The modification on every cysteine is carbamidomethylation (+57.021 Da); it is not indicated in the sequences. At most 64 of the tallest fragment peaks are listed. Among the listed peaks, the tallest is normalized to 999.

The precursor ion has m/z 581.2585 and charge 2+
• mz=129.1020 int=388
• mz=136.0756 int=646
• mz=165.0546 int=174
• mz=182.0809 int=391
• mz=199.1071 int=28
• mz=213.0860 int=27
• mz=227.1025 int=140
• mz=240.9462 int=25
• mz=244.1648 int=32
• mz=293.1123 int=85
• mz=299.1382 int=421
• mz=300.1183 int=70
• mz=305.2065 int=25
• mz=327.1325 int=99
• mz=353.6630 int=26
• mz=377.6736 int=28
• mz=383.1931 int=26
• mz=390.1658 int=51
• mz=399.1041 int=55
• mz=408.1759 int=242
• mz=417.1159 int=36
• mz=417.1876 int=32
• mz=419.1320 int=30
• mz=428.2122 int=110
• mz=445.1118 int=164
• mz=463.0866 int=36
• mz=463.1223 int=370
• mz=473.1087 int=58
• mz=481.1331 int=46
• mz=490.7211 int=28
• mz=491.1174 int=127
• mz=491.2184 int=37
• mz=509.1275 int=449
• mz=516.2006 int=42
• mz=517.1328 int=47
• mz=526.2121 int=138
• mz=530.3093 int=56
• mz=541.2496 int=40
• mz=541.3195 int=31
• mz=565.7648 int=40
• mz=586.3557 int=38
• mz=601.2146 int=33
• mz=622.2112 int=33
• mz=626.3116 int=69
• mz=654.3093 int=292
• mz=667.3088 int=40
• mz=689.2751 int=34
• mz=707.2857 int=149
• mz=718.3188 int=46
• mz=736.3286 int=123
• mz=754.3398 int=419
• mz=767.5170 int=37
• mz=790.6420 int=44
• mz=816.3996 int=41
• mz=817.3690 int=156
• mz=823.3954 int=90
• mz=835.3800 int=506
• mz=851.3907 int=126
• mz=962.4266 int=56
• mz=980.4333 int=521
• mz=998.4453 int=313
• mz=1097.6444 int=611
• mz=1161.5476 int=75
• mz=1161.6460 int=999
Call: YYKPDSPEY (99%)
Mods: none | Formula: C55H72N10O18 | Theoretical neutral mass: 1160.5026 Da | Explained intensity: 52% | Backbone bonds with an ion: 7 of 8 | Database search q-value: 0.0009 | From protein: Protein polybromo-1 (PBRM1, Q86U86) | Protein's organism: Homo sapiens | Neutral mass: 1160.502 Da | Order not fixed by the main ion series: P4-D5
Peak assignments:
* 136.0756 = imm. Y
* 182.0809 = y1
* 199.1071 = int(PE-CO)
* 213.0860 = int(PD)
* 227.1025 = int(PE)
* 293.1123 = y2-H2O
* 299.1382 = a2
* 300.1183 = int(PDS)
* 327.1325 = b2
* 377.6736 = b6++
* 390.1658 = y3-H2O
* 408.1759 = y3
* 428.2122 = int(KPDS)
* 490.7211 = b8++
* 526.2121 = int(PDSPE)
* 667.3088 = b5
* 689.2751 = y6-H2O
* 707.2857 = y6
* 736.3286 = b6-H2O
* 754.3398 = b6
* 817.3690 = y7-H2O
* 823.3954 = a7
* 835.3800 = y7
* 851.3907 = b7
* 962.4266 = b8-H2O
* 980.4333 = b8
* 998.4453 = y8

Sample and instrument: Sample origin: Homo sapiens. Detergent lysis, W6/32 anti-HLA class I immunoprecipitation, acid elution, reversed-phase prefractionation pooled into two fractions (odd/even), nano-UPLC-MS/MS on Orbitrap Fusion Lumos, unspecific cleavage, label-free. The peptides were not produced by a protease digestion step. Tandem mass spectra were obtained on Orbitrap Fusion Lumos.